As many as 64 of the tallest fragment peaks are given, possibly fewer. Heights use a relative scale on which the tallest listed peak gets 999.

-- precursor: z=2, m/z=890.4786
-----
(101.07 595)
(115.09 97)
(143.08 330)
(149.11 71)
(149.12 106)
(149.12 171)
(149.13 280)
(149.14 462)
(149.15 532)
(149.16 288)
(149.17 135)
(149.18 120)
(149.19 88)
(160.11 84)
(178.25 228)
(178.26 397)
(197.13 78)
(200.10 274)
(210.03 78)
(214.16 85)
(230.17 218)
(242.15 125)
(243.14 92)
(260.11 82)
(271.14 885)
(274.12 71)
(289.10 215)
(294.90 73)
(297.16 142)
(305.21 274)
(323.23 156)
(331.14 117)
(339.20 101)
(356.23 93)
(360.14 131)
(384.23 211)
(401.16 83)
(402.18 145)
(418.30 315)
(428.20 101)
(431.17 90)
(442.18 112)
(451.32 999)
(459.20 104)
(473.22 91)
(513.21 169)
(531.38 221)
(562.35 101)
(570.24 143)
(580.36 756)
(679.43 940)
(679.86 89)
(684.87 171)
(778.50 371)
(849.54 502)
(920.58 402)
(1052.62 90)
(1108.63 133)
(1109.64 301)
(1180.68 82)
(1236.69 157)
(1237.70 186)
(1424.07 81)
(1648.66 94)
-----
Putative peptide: AAQLC[+57.0215]GAGMAAVVEK[+304.2071]
ID confidence: 0.99
Close rivals: none
Modifications: carbamidomethylation on C5 and a TMTpro tag on K15 | Molecular formula: C69[13C]7H131N19[15N]2O23S2 | Monoisotopic mass: 1778.9344 Da | Precursor error: +4.6 ppm | Matched intensity: 58% | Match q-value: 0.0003 | Taxon: Mus musculus | Order taken from the database: G6-A7, G8-M9
Fragment assignments:
m/z 451.32: y1
m/z 679.43: y3
m/z 271.14: b3
m/z 580.36: y2
m/z 101.07: imm. Q
m/z 849.54: y5
m/z 920.58: y6
m/z 778.50: y4
m/z 143.08: b2
m/z 200.10: internal AQ
m/z 305.21: tag ion
m/z 289.10: internal C[+57.0215]GA
m/z 384.23: b4
m/z 1237.70: y10 13C
m/z 1236.69: y10
m/z 402.18: internal QLC[+57.0215]
m/z 1108.63: y8
m/z 242.15: internal QL
m/z 331.14: internal LC[+57.0215]G
m/z 459.20: internal QLC[+57.0215]G
m/z 562.35: y2-H2O
m/z 115.09: a2
m/z 356.23: a4
m/z 243.14: a3
m/z 473.22: internal AQLC[+57.0215]
m/z 214.16: internal QL-CO
m/z 260.11: internal AGM
m/z 274.12: internal LC[+57.0215]

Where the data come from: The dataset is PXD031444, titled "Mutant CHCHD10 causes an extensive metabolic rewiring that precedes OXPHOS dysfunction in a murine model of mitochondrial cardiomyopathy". Organism of origin: Mus musculus. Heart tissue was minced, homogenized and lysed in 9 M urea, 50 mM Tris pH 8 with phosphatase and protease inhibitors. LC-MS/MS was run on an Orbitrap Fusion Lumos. The sample: material: heart. Protease used: trypsin. Instrument = Orbitrap Fusion Lumos; fragmentation = HCD.